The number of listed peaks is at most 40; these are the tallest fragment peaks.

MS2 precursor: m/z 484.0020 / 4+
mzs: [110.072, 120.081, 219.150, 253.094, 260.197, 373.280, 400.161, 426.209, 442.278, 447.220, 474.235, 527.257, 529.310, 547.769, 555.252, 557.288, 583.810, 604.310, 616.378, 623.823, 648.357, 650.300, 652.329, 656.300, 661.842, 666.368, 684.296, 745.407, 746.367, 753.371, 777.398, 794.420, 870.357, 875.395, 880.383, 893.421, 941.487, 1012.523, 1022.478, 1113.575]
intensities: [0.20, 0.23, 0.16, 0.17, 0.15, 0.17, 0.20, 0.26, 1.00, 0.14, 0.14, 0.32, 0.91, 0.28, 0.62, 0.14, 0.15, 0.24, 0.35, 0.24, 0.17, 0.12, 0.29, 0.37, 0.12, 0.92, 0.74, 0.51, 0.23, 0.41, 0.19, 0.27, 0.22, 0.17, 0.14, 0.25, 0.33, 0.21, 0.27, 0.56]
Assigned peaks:
442.28 y4
529.31 y5
666.37 y6
794.42 y7
941.49 y8
1012.52 y9
1113.58 y10
557.29 y10^2
746.37 b13^2
648.36 y6-H2O
777.40 y7-NH3
583.81 y11-H2O^2
652.33 y12-H2O^2
219.15 a2
253.09 DH internal
400.16 FDH internal
110.07 imm(H)
120.08 imm(F)
Best match: VFDHLHATAFQHSPLGR
P(correct): 0.90
Bond coverage: 7 of 16
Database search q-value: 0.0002
Protein: mitochondrial processing peptidase (PPAR00522_LOCUS13793, A0A7S0V6E6)
Order not fixed by the main ion series: V1-A7, P14-R17

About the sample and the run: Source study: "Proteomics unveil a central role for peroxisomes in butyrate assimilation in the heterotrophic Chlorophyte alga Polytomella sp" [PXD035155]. Source species: Polytomella sp. SAG 198.80. The sample: strain: SAG 198.80; material: cells; medium: HAP medium with acetate (1 gC/L); time: exponential growth phase. Digestion: trypsin. Analysis was carried out on Q Exactive HF.